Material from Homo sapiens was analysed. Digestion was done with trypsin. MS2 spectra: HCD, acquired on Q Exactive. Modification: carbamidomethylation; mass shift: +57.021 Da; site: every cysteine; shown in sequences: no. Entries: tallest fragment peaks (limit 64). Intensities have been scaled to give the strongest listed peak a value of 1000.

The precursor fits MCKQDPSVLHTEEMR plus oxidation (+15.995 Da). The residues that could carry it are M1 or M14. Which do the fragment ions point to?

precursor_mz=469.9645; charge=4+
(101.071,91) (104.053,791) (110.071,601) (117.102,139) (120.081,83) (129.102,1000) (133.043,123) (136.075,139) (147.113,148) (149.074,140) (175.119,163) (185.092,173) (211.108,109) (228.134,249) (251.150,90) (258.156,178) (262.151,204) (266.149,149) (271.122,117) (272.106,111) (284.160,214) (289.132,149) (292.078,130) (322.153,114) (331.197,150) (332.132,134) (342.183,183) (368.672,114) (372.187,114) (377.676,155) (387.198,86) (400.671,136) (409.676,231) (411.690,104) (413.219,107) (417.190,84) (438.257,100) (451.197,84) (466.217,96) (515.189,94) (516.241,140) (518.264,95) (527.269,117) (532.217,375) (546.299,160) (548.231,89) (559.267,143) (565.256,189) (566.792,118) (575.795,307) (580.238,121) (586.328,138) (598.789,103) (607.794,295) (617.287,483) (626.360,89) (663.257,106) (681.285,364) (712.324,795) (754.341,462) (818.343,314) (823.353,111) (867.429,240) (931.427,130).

The signal assigned to y10++ at 607.794, y5 at 681.285 and y6 at 818.343 is compatible with M14 and not with M1. MCKQDPSVLHTEEM(ox)R, modified at M14.

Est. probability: 99%
Fragment annotation: 101.07 imm Q, 104.05 imm M, 110.07 imm H, 133.04 imm C(cam), 175.12 y1, 258.16 y2-CH4SO, 266.15 int(PSV-H2O), 284.16 int(PSV), 292.08 b2, 322.15 y2, 332.13 b5++, 372.19 int(KQD), 377.68 y6-CH4SO++, 387.20 y3-CH4SO, 400.67 y6-H2O++, 409.68 y6++, 417.19 int(CKQ), 451.20 y3, 466.22 y7++, 516.24 y4-CH4SO, 527.27 y9-CH4SO++, 532.22 int(CKQD), 548.23 b4, 559.27 y9++, 575.80 y10-CH4SO++, 580.24 y4, 607.79 y10++, 617.29 y5-CH4SO, 663.26 b5, 681.29 y5, 754.34 y6-CH4SO, 818.34 y6, 867.43 y7-CH4SO, 931.43 y7